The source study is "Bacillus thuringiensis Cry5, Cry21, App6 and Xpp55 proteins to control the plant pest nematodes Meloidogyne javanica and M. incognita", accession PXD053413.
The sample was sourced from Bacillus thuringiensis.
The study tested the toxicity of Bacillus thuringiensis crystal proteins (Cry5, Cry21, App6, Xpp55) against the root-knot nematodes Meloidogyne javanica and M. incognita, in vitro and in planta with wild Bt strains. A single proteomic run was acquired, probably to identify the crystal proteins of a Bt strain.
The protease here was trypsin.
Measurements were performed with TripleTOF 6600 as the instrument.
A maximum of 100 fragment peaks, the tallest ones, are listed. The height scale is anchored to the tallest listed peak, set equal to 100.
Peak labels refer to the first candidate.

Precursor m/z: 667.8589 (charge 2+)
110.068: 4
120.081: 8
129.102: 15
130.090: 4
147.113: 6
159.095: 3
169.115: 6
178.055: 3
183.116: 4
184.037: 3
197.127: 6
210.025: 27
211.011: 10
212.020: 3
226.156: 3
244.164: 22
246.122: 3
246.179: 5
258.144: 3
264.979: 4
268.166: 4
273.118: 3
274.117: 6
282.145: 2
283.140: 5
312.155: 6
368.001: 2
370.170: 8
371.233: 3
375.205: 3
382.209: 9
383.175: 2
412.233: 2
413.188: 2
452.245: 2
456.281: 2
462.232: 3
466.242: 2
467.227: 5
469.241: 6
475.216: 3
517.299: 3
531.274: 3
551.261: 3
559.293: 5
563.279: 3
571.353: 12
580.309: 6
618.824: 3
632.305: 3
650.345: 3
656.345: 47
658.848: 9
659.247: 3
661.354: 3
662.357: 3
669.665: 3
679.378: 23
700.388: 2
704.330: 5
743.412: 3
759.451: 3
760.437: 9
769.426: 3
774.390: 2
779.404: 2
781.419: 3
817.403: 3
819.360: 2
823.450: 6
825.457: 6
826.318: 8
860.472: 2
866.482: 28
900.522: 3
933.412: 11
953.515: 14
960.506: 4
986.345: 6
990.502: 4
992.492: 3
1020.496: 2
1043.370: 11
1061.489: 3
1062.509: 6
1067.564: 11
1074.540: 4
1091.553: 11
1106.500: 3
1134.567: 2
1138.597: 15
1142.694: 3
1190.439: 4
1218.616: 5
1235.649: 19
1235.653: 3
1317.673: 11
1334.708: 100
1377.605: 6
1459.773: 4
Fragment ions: y1 = 147.113; y2 = 244.164; y3 = 375.205; y4 = 462.232; y5 = 559.293; y6 = 656.345; y7 = 769.426; y8 = 866.482; y9 = 953.515; y10 = 1067.564; y11 = 1138.597; y12 = 1235.649; b2 = 197.127; b3 = 268.166; b4 = 382.209; b5 = 469.241; b7 = 679.378; b10 = 960.506; b11 = 1091.553; y1-H2O = 129.102; y2-H2O = 226.156; y12-NH3 = 1218.616; b7-NH3 = 662.357; b11-NH3 = 1074.540; prec-H2O^2 = 658.848; prec = 1334.708; internal ANS = 273.118; internal PPS = 282.145; internal PAN = 283.140; internal PANS = 370.170; internal PPSM = 413.188; internal PANSP = 467.227; internal PANSPI = 580.309
First choice: VPANSPIPPSMPK (firm, 99%)
Mods: none
Chemical formula: C60H99N15O17S
Precursor error: -2.4 ppm
Share of listed intensity explained: 58%
Backbone bonds with an ion: 12 of 12
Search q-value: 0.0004
Order taken from the database: none